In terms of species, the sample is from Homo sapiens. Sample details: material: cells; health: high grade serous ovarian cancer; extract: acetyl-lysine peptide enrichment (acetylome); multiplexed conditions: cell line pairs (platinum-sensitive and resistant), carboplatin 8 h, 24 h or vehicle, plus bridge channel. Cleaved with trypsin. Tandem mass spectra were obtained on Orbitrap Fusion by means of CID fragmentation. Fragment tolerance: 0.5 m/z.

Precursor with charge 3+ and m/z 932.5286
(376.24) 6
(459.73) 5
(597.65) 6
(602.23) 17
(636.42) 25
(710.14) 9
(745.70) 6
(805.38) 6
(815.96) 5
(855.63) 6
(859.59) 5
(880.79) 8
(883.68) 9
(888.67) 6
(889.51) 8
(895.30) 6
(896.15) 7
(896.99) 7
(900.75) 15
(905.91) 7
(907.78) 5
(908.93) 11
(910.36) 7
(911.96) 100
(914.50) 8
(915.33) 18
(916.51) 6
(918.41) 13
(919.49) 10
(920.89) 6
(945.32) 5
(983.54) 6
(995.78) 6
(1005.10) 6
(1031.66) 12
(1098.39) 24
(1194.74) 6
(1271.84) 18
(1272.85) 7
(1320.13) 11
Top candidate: [+229.1629]-IGSGGFGLIYLAFPTNK[+229.1629]PEK[+42.0106]DA (55%)
Peak identities: b7+ (805.38), b8+ +L (918.41), b9+ +I (1031.66), b10+ +Y (1194.74), b8-H2O+ (900.75), b17++ or y17++ (1098.39)